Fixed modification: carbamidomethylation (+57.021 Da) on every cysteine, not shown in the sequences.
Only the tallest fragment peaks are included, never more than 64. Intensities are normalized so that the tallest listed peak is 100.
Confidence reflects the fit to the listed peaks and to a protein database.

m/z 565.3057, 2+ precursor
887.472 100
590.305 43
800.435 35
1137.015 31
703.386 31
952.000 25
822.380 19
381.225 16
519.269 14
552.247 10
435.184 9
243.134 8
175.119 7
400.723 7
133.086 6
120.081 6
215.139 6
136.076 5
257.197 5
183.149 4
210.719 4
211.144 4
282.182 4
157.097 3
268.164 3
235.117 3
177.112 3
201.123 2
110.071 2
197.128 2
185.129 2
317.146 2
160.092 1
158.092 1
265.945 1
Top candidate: LESPLAALCR (almost certain)
Modifications: only the fixed ones
Error: +0.6 ppm
Protein: SET domain-containing protein (CHLRE_07g321200v5, A0A2K3DJ23)
Location: 279-288
Observed mass: 1128.597 Da
Order not shown by the fragments: L1-E2, A7-C9
Marked peaks: 887.472 y8 | 590.305 y5 | 800.435 y7 | 703.386 y6 | 519.269 y4 | 243.134 b2 | 175.119 y1 | 400.723 y7^2 | 215.139 a2 | 183.149 int. PL-CO | 211.144 int. PL | 282.182 int. PLA | 185.129 int. LA | 158.092 y1-NH3

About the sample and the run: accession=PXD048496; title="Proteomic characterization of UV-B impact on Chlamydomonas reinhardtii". Species sampled: Chlamydomonas reinhardtii. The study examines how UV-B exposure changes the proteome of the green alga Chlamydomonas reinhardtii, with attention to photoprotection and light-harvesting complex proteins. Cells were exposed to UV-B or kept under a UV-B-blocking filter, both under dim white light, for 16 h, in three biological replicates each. Sample details: material: cells, membrane-enriched pellet; treatment: control (UV-B blocked); time: 16 h; medium: High Salt Medium. Digestion of the proteins employed trypsin. Instrument used: Q Exactive HF.